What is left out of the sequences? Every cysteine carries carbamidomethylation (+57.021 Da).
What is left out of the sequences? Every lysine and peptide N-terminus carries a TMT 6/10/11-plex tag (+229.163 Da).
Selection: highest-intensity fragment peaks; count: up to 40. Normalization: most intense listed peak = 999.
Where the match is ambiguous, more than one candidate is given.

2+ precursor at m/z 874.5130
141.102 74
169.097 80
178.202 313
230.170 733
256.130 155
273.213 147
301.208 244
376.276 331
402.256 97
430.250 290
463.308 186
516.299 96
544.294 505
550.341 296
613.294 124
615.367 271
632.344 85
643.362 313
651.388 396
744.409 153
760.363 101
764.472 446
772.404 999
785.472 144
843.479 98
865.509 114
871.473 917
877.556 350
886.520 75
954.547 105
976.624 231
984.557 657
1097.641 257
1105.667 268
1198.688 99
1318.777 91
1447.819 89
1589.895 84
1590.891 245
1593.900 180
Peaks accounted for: 376.28 (y(1)), 463.31 (y(2)), 550.34 (y(3)), 651.39 (y(4)), 764.47 (y(5)), 877.56 (y(6)), 976.62 (y(7)), 1105.67 (y(8)), 1318.78 (y(10)), 1447.82 (y(11)), 301.21 (b(1)), 430.25 (b(2)), 544.29 (b(3)), 643.36 (b(4)), 772.40 (b(5)), 871.47 (b(6)), 984.56 (b(7)), 1097.64 (b(8)), 1198.69 (b(9)), 273.21 (a(1)), 402.26 (a(2)), 516.30 (a(3)), 615.37 (a(4)), 744.41 (a(5)), 843.48 (a(6)), 865.51 (p-H2O^2), 230.17 (intact tag)
Top hit: AENVEVILTSSK, 0.99
Chemical formula: C71[13C]8H136N16[15N]2O25 | Calculated monoisotopic mass: 1747.0133 Da | Measured neutral mass: 1747.011 Da | Order not shown by the fragments: none

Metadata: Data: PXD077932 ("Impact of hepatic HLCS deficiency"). organism=Mus musculus. Conditions of this sample: run type: fraction series; material: liver; genotype: Hlcs floxed; time: 24 h fasted; tmt mix: eGFP-injected control and iCre-injected Hlcs liver knockout; fraction: 5. The proteins had been digested by trypsin. The spectra come from Orbitrap Fusion Lumos, and fragmentation was by HCD.